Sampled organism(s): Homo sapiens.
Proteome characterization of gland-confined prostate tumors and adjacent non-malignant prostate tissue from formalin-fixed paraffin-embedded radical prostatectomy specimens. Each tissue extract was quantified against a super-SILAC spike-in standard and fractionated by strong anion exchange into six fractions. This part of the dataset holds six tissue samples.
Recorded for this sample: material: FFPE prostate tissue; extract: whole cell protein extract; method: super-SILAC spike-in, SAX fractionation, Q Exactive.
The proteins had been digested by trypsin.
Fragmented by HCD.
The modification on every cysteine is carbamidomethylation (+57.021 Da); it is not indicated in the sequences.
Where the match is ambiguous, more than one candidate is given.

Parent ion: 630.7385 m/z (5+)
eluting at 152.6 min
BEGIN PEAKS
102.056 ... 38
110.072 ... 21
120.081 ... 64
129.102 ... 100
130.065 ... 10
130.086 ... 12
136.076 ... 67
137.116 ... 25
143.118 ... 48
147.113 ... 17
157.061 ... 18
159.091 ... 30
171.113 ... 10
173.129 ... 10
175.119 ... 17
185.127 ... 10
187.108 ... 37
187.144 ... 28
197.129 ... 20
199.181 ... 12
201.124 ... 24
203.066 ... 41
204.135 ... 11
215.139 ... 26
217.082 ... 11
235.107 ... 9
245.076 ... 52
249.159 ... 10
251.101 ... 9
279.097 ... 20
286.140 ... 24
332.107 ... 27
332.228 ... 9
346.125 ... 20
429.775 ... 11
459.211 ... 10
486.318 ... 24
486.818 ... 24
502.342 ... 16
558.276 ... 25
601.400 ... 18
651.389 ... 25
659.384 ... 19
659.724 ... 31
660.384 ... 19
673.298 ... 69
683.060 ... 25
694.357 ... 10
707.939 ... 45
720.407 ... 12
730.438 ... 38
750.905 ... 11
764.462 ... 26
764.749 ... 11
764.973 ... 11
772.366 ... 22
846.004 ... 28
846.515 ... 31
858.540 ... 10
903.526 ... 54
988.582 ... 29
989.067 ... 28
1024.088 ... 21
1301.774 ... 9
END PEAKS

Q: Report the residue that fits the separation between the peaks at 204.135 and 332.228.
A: That is a gap of 128.093, so it matches lysine (K) (residue mass 128.095).

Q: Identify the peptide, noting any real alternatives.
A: LTEDVDVSDEAGLDYLLSKDIKEVGLKGK (almost certain)

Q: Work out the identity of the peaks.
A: 102.06 is Imm-E; 129.10 is y1-18; 130.09 is y1-17; 136.08 is Imm-Y; 143.12 is int. GL-28; 147.11 is y1; 171.11 is int. GL; 173.13 is int. LS-28; 187.11 is y2-17; 187.14 is a2; 197.13 is b2-18; 201.12 is int. LS; 203.07 is int. SD; 204.14 is y2; 215.14 is b2; 217.08 is int. ED-28; 245.08 is int. ED; 251.10 is int. DY-28; 279.10 is int. DY; 286.14 is int. GLD; 332.11 is int. SDE; 332.23 is y3; 346.13 is int. TED; 429.78 is y8^2; 459.21 is b4; 486.32 is y9^2; 486.82 is y9^2 13C; 502.34 is y5; 558.28 is b5; 601.40 is y6; 651.39 is y12^2; 659.38 is y18^3; 659.72 is y18^3 13C; 673.30 is b6; 683.06 is y19^3; 707.94 is y13^2; 730.44 is y7; 764.46 is y14^2; 772.37 is b7; 846.00 is y15^2; 858.54 is y8; 903.53 is y16^2; 988.58 is y18^2; 1024.09 is y19^2; 1301.77 is y12

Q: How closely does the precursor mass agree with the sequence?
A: Against the calculated m/z of 630.7351, the error is +5.4 ppm.

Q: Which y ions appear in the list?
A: y1, y2, y3, y5, y6, y7, y8, y9, y12, y13, y14, y15, y16, y18 and y19.

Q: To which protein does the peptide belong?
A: Synemin (SYNM, O15061), residues 692 to 720.

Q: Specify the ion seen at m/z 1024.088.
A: That's y19^2 at m/z 1024.088, in other words the last 19 residues (AGLDYLLSKDIKEVGLKGK), charge 2+.